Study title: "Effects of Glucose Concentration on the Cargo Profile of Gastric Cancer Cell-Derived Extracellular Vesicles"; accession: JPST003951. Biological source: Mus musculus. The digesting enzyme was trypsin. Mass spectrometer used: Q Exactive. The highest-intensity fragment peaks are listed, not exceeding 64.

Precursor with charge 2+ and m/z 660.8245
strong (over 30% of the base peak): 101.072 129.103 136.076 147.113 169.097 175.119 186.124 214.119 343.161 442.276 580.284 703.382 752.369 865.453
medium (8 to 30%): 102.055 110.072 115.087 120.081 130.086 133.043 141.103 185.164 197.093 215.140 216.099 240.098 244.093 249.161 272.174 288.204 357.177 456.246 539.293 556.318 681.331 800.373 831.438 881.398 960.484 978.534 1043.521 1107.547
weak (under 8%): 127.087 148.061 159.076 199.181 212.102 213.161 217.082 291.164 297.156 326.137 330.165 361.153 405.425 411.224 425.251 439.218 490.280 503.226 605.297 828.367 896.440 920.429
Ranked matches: {"NVM[Oxidation]EQFNPGLR": "99%"}
Mods: oxidation on M3 | Elemental formula: C56H89N17O18S | Calculated monoisotopic mass: 1319.6292 Da | Matched intensity: 36% | Backbone bonds with an ion: 8 of 10 | Protein match: BAR/IMD domain-containing adapter protein 2-like 1 (Baiap2l1, Q9DBJ3)
Annotation:
101.07	imm Q
102.06	imm E
120.08	imm F
175.12	y1
186.12	a2
197.09	b2-NH3
214.12	b2
288.20	y2
297.16	b3-CH4SO
361.15	b3
425.25	y4-NH3
442.28	y4
539.29	y5-NH3
556.32	y5
703.38	y6
831.44	y7
960.48	y8
1043.52	y9-CH4SO